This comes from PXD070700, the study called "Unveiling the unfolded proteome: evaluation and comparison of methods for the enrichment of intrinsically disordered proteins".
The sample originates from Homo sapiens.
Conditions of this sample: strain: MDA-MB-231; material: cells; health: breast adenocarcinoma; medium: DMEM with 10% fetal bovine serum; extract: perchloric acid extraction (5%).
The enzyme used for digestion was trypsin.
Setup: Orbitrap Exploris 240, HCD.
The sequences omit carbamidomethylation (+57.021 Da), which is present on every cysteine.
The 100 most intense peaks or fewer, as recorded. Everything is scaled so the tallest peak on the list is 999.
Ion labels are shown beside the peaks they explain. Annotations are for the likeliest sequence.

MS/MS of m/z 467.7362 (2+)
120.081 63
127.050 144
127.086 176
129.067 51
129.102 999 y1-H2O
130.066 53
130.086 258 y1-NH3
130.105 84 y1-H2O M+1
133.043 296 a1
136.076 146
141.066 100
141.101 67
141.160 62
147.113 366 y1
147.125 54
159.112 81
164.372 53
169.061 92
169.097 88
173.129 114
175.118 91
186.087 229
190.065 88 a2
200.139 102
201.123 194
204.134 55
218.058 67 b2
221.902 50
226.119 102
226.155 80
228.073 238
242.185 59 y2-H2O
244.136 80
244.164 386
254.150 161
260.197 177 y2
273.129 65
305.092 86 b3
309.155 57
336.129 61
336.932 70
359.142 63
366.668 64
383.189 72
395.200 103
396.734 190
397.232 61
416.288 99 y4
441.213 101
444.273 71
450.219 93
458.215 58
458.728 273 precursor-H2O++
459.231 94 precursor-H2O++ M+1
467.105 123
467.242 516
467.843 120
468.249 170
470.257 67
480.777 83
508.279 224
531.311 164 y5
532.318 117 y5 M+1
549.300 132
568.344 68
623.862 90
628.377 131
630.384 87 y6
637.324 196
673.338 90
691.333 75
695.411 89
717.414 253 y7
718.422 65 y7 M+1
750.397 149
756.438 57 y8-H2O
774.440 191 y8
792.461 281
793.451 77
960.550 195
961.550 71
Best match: CGSVDGVIK
Probability: 0.99
Not ruled out: none
Modified residues: only the fixed ones | Error: -1.2 ppm | Bond coverage: 7 of 8 | Protein match: NPC intracellular cholesterol transporter 2 (NPC2, P61916) | Residues: 27-35 | Protein's organism: Homo sapiens | Precursor neutral mass: 933.458 Da | Specificity: one end was not made by the enzyme | Stretches of unproven order: G6-V7